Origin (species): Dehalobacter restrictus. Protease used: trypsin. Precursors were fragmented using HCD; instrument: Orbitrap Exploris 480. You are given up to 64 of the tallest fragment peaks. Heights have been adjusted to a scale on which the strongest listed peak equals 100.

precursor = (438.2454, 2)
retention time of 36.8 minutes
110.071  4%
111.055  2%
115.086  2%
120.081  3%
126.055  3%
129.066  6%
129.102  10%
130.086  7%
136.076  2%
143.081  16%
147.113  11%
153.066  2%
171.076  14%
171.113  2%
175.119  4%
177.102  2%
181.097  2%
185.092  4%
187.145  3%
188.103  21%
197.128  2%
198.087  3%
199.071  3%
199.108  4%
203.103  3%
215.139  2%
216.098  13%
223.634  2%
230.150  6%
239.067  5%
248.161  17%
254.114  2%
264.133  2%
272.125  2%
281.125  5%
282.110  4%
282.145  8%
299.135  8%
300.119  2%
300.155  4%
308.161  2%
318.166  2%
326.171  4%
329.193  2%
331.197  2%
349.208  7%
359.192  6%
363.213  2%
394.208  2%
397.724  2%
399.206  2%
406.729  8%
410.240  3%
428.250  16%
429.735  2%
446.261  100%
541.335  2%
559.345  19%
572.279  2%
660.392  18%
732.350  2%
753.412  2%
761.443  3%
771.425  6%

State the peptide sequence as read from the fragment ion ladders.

Precursor record: m/z 438.2454 | charge 2+ | neutral mass 874.476 Da.

Take water plus a proton (19.018) as the start and read the y series from the C-terminus:
y1 147.113: +128.095 = K
y2 248.161: +101.048 = T
y3 349.208: +101.047 = T
y4 446.261: +97.053 = P
y5 559.345: +113.084 = L/I
y6 660.392: +101.047 = T
y7 761.443: +101.051 = T
Between the last y ion and the whole peptide (MH+): 114.04 = N

NTTIPTTK matches; calculated mass 874.476 Da. The ladders do not distinguish L from I.

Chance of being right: 0.99
Ion assignments: 147.11 [y1+ +K], 248.16 [y2+ +T], 349.21 [y3+ +T], 446.26 [y4+ +P], 223.63 [y4++], 559.35 [y5+ +I], 660.39 [y6+ +T], 761.44 [y7+ +T], 216.10 [b2+ +NT], 129.10 [y1-H2O+], 130.09 [y1-NH3+], 230.15 [y2-H2O+], 331.20 [y3-H2O+], 428.25 [y4-H2O+], 541.34 [y5-H2O+], 198.09 [b2-H2O+], 199.07 [b2-NH3+], 299.14 [b3-H2O+], 300.12 [b3-NH3+], 188.10 [a2+], 429.74 [parent-NH3++], 171.11 [int. PT-CO], 181.10 [int. PT-H2O], 185.09 [int. TT-H2O], 187.15 [int. TI-CO], 197.13 [int. TI-H2O], 199.11 [int. PT], 203.10 [int. TT], 215.14 [int. TI], 282.15 [int. PTT-H2O], 300.16 [int. PTT]